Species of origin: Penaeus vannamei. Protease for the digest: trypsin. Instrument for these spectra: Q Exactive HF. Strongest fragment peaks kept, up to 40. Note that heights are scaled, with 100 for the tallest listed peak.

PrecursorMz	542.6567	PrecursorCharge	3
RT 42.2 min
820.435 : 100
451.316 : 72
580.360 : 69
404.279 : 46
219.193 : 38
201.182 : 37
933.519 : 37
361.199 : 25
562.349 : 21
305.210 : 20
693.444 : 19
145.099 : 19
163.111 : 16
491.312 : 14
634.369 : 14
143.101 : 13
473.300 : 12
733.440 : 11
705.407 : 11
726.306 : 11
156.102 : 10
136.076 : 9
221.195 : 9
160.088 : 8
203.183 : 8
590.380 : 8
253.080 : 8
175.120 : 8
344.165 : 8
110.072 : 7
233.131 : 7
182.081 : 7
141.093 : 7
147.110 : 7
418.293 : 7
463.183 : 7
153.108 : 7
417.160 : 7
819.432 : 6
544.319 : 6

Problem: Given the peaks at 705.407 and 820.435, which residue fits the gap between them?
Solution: A difference of 115.028 is observed; it matches aspartate (D), residue mass 115.027.

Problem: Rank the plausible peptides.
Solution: (+304.21)-VSVDDLIEK(+304.21) [0.99]

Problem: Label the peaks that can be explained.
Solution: b5 820.435, y1 451.316, y2 580.360, b1 404.279, b6 933.519, y2-H2O 562.349, intact tag 305.210, y3 693.444, b2 491.312, b2-H2O 473.300, b4 705.407, b3 590.380, int. SVDD 417.160

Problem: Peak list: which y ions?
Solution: y1, y2 and y3.

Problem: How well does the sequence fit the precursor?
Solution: The error is -0.9 ppm, given a calculated m/z of 542.6572.